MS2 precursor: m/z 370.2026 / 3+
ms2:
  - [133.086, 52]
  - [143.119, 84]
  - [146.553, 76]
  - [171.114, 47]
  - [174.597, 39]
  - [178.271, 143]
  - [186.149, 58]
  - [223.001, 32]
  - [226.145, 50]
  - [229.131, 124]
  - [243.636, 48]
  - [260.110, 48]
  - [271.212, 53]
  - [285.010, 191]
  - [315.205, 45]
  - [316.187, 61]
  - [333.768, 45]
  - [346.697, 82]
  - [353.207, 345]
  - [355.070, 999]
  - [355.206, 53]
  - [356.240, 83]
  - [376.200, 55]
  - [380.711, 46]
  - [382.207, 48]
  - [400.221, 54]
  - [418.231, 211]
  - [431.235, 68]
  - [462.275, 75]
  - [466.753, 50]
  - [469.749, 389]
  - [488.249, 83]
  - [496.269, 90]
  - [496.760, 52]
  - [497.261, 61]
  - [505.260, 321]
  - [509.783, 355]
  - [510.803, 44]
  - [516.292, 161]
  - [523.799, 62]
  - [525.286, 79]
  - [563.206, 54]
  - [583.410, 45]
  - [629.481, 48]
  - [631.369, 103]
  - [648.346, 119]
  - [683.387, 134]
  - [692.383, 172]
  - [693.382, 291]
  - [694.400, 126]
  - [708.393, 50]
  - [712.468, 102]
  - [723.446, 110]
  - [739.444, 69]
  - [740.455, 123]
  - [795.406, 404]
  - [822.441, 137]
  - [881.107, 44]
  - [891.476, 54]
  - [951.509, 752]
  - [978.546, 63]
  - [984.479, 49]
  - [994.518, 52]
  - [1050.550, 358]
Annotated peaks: a2 (143.119) | b2 (171.114) | z2 (315.205) | z5^2 (346.697) | c4 (418.231) | z3 (462.275) | y7^2 (469.749) | y8-H2O^2 (496.269) | y8-NH3^2 (496.760) | z8^2 (497.261) | y8^2 (505.260) | c6 (648.346) | z5 (692.383) | y5 (708.393) | c7 (795.406) | c8 (951.509) | z8+H (994.518)
Proposed peptide: VATEMVFRR
Match confidence: confident
Could also be: none
Mods: none; Monoisotopic mass: 1107.5859 Da; Precursor mass error: +0.1 ppm; Intensity explained: 35%; Bond coverage: 6 of 8; Taxon: Homo sapiens; Precursor neutral mass: 1107.586 Da; Residues the ladder does not order: T3-E4, M5-V6

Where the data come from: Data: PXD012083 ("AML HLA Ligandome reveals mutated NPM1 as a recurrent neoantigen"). organism=Homo sapiens. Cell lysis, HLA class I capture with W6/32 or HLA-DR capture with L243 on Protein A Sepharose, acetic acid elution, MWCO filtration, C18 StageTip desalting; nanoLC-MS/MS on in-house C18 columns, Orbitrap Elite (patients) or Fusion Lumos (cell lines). The sample: clinical group: acute myeloid leukemia; extract: HLA-bound peptides (immunoprecipitation). No protease was added before measurement. The spectra were recorded with EThcD fragmentation.